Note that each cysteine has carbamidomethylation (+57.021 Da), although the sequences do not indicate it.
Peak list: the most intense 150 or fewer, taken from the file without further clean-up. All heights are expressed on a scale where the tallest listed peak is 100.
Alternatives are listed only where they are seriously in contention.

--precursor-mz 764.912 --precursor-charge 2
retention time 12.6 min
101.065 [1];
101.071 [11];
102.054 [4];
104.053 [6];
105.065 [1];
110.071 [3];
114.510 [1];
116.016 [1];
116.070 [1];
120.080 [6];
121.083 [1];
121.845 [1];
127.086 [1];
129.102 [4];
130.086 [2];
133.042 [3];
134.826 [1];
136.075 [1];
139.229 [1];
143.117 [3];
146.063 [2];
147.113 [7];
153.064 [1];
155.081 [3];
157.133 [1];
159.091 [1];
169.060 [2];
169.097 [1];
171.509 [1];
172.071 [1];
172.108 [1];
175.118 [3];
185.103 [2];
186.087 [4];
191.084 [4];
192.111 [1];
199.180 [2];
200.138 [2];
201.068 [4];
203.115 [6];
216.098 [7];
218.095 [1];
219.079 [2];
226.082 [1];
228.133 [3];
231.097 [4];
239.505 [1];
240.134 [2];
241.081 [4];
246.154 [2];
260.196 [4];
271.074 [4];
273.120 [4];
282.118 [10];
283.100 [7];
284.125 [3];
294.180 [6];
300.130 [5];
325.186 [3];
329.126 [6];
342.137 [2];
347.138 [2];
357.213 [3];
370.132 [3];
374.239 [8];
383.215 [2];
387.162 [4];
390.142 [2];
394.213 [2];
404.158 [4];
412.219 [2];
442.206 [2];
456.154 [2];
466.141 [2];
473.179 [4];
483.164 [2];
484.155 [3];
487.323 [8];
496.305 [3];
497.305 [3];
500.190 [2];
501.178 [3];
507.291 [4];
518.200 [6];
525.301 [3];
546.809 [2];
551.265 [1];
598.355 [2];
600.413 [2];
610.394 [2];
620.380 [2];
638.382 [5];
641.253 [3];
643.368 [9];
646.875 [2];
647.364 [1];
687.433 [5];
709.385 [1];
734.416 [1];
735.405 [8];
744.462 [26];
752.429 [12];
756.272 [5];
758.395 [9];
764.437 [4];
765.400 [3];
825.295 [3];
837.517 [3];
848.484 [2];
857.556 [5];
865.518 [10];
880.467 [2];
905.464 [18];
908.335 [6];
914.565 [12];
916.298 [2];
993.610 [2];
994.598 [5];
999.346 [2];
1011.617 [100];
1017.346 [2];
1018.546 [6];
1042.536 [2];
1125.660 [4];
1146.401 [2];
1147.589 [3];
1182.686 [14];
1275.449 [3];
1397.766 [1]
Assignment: MSQGNPGLGSLLNIK [almost certain, 99%]
Modifications: none; Molecular formula: C65H113N19O21S; Calculated monoisotopic mass: 1527.8079 Da; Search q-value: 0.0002; Neutral mass: 1527.809 Da; Order taken from the database: G7-L8
Annotated peaks:
| m/z | ion |
|---|---|
| 147.113 | y1 |
| 260.196 | y2 |
| 374.239 | y3 |
| 487.323 | y4 |
| 600.413 | y5 |
| 687.433 | y6 |
| 744.462 | y7 |
| 914.565 | y9 |
| 1011.617 | y10 |
| 1125.660 | y11 |
| 1182.686 | y12 |
| 1397.766 | y14 |
| 219.079 | b2 |
| 347.138 | b3 |
| 404.158 | b4 |
| 518.200 | b5 |
| 129.102 | y1-H2O |
| 130.086 | y1-NH3 |
| 357.213 | y3-NH3 |
| 993.610 | y10-H2O |
| 994.598 | y10-NH3 |
| 497.305 | y10-H2O(2+) |
| 646.875 | y13-H2O(2+) |
| 647.364 | y13-NH3(2+) |
| 201.068 | b2-H2O |
| 329.126 | b3-H2O |
| 500.190 | b5-H2O |
| 501.178 | b5-NH3 |
| 191.084 | a2 |
| 127.086 | int. PG-CO |
| 155.081 | int. PG |
| 172.071 | int. GN |
| 186.087 | int. QG |
| 200.138 | int. LN-CO |
| 216.098 | int. SQ |
| 228.133 | int. LN |
| 273.120 | int. SQG |
| 300.130 | int. QGN |
| 325.186 | int. PGLG |
| 387.162 | int. SQGN |
| 412.219 | int. PGLGS |
| 525.301 | int. PGLGSL |
| 101.071 | immonium Q |
| 104.053 | immonium M |

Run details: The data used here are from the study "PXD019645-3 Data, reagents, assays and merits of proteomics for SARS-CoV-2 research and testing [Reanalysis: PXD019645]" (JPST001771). Sample details: material: cells. Protein cleavage by trypsin. Measured on Orbitrap Fusion Lumos.